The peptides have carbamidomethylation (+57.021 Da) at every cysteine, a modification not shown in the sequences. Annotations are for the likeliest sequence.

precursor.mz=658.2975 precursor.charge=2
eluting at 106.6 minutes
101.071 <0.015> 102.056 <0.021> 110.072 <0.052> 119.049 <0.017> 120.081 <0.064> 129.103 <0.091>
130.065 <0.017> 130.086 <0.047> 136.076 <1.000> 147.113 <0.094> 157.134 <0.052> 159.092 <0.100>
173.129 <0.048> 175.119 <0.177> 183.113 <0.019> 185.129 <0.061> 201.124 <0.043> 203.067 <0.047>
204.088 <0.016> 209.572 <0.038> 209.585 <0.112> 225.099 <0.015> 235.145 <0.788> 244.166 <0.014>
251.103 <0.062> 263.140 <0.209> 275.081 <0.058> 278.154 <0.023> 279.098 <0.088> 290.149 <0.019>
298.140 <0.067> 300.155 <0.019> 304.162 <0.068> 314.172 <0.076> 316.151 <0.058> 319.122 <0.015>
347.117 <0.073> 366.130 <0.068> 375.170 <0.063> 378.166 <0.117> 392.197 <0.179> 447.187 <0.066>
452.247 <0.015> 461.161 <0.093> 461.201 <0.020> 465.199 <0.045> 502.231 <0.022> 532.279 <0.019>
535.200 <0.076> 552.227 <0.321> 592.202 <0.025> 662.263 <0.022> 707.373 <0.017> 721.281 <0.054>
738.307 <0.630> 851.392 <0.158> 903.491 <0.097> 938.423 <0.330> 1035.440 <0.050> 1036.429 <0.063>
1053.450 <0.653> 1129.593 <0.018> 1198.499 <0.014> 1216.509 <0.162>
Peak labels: y1 = 147.113 | y2 = 278.154 | y3 = 392.197 | y4 = 552.227 | y5 = 738.307 | y6 = 851.392 | y7 = 938.423 | y8 = 1053.450 | y9 = 1216.509 | b2 = 263.140 | b3 = 378.166 | b4 = 465.199 | y1-H2O = 129.103 | y1-NH3 = 130.086 | y3-NH3 = 375.170 | y4-NH3 = 535.200 | y5-NH3 = 721.281 | y7-NH3 2+ = 461.201 | y8-H2O = 1035.440 | y8-NH3 = 1036.429 | y9-H2O = 1198.499 | b4-H2O = 447.187 | a2 = 235.145 | int SI-CO = 173.129 | int SI-H2O = 183.113 | int SI = 201.124 | int DS = 203.067 | int YD-CO = 251.103 | int CN = 275.081 | int YD = 279.098 | int DSI-H2O = 298.140 | int DSI = 316.151 | int WC-CO = 319.122 | int WC = 347.117 | int YDS = 366.130 | int WCN = 461.161 | int DSIW = 502.231 | int WCNM = 592.202 | Imm-Y = 136.076 | Imm-W = 159.092
Candidates:
1. VYDSIWCNMK 99%
Modifications: only the fixed ones; Molecular formula: C58H86N14O17S2; Precursor mass error: +5.1 ppm; Bonds covered: 9 of 9; Protein: Mammaglobin-B (SCGB2A1, O75556); Organism: Homo sapiens; Neutral mass: 1314.580 Da; Residues whose order the peaks leave open: none

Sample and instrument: Species: Homo sapiens. Recorded for this sample: material: stimulated saliva; extract: LysC and trypsin digest; method: nano-LC C18 reversed phase, Q Exactive HF, top12 DDA HCD. Fragmentation | HCD.